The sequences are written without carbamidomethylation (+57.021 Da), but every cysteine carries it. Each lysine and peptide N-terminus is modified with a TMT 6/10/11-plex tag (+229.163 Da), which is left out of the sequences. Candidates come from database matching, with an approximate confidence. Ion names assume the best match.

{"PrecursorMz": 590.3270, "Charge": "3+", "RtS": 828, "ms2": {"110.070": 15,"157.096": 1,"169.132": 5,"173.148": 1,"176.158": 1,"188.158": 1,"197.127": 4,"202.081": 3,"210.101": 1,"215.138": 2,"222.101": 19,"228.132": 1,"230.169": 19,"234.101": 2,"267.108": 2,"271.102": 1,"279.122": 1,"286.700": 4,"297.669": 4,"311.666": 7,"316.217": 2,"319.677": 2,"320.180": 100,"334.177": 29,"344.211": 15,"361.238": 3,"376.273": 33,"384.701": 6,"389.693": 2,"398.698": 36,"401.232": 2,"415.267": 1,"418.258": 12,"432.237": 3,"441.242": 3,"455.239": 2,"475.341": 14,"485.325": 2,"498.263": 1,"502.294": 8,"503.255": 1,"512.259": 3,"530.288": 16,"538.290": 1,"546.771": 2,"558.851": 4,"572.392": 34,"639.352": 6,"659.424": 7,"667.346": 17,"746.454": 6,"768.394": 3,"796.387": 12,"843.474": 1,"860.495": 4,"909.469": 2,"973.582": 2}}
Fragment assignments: 110.07 -> immonium H, 169.13 -> PV-28 internal, 197.13 -> PV internal, 202.08 -> NS internal, 228.13 -> IN internal, 230.17 -> intact tag, 267.11 -> HE internal, 286.70 -> y3(2+), 316.22 -> a1, 334.18 -> b3(2+), 344.21 -> b1, 376.27 -> y1, 389.69 -> b4-18(2+), 398.70 -> b4(2+), 455.24 -> b5(2+), 475.34 -> y2, 502.29 -> a2, 503.26 -> b6-18(2+), 512.26 -> b6(2+), 530.29 -> b2, 546.77 -> b7-18(2+), 572.39 -> y3, 639.35 -> a3, 659.42 -> y4, 667.35 -> b3, 746.45 -> y5, 768.39 -> a4, 796.39 -> b4, 843.47 -> y6-17, 860.50 -> y6, 909.47 -> b5, 973.58 -> y7
What it could be: {"NWHEINSSPVK": 0.99}
Modified residues: only the fixed ones; Formula: C74[13C]8H127N19[15N]2O22; Intensity explained: 63%; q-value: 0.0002; Measured neutral mass: 1767.959 Da

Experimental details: Proteins were cut into peptides with trypsin. MS/MS fragmentation: HCD.